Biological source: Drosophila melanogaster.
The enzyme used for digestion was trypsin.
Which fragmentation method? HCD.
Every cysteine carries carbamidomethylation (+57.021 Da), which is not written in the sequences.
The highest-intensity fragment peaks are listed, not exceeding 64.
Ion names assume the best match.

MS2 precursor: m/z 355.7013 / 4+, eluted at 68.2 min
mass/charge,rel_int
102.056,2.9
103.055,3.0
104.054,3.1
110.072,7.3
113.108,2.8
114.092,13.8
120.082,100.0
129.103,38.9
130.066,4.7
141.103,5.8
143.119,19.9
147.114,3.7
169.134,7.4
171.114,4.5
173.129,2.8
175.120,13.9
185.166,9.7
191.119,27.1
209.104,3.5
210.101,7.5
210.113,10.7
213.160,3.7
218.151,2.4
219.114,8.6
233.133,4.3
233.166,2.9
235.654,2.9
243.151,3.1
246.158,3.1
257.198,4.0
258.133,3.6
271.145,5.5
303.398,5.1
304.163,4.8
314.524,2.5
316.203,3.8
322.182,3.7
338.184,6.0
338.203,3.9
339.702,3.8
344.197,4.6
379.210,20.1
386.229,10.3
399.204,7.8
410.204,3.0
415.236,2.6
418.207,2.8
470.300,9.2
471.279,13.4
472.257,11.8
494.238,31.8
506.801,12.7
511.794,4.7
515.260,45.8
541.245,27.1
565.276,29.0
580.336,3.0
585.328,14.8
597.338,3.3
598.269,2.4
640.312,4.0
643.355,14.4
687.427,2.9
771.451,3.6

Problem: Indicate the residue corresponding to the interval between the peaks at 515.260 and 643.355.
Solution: Spacing 128.095 -> lysine (K), residue mass 128.095.

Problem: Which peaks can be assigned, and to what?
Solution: y1 +R (175.120) | y2 +E (304.163) | y3 +N (418.207) | y4 +P (515.260) | y4^2 (258.133) | y5 +K (643.355) | y5^2 (322.182) | y6 +K (771.451) | y6^2 (386.229) | y8^2 +GL (471.279) | y8^3 (314.524) | y9^2 +A (506.801) | y9^3 (338.203) | y10^2 +F (580.336) | b3-64 (344.197) | b4-64 (415.236) | b5-64 (472.257) | a2 (233.133) | prec-64^4 (339.702) | imm E (102.056) | imm M (104.054) | imm F (120.082)

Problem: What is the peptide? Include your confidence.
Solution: M[Oxidation]IFAGLKKPNER [almost certain]

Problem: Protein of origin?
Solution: Cytochrome c-2 (Cyt-c-p, P84029), residues 85 to 96.